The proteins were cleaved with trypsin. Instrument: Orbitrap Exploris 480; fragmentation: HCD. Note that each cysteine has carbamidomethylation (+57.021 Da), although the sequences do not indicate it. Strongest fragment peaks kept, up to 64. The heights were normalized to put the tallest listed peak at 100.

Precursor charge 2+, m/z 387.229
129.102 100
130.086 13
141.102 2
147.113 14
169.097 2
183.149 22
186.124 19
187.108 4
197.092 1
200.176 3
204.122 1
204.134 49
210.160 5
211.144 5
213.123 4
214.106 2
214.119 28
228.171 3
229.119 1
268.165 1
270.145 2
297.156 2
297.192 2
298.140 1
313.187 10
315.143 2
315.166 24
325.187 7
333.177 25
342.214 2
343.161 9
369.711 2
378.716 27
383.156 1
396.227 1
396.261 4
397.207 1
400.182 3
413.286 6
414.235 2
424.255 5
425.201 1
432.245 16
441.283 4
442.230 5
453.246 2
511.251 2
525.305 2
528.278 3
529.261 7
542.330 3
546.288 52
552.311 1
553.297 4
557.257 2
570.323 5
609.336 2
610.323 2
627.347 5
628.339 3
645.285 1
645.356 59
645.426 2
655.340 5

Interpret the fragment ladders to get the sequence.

The uncharged mass of the precursor at m/z 387.229 (2+) is 772.443 Da.

From the C-terminus, the y series, with water plus one proton (19.018) as its origin:
y1 147.113: +128.095 = K
y2 204.134: +57.021 = G
y3 333.177: +129.043 = E
y4 432.245: +99.068 = V
y5 546.288: +114.043 = N
y6 645.356: +99.068 = V
The whole peptide (MH+) lies 128.09 above the last y ion, matching K

Starting from a proton (1.007), the b series reads from the N-terminus:
b2 228.171: +227.164 = a gap that could be K + V
b3 342.214: +114.043 = N
b4 441.283: +99.069 = V
b5 570.323: +129.040 = E
b6 627.347: +57.024 = G
From the last b ion up to MH+ less water: 128.09 = K

The peptide matched here is KVNVEGK; its mass is calculated as 772.444 Da.

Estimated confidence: 99%
Peak annotations: 129.10 y1-H2O, 130.09 y1-NH3, 147.11 y1, 186.12 y2-H2O, 187.11 y2-NH3, 200.18 a2, 204.13 y2, 210.16 b2-H2O, 211.14 b2-NH3, 214.12 int(VN), 228.17 b2, 229.12 int(VE), 313.19 int(VNV), 315.17 y3-H2O, 325.19 b3-NH3, 333.18 y3, 342.21 b3, 343.16 int(NVE), 378.72 parent-NH3^2, 400.18 int(NVEG), 413.29 a4, 414.24 y4-H2O, 424.26 b4-NH3, 432.25 y4, 441.28 b4, 442.23 int(VNVE), 528.28 y5-H2O, 529.26 y5-NH3, 542.33 a5, 546.29 y5, 552.31 b5-H2O, 553.30 b5-NH3, 570.32 b5, 609.34 b6-H2O, 610.32 b6-NH3, 627.35 b6, 645.36 y6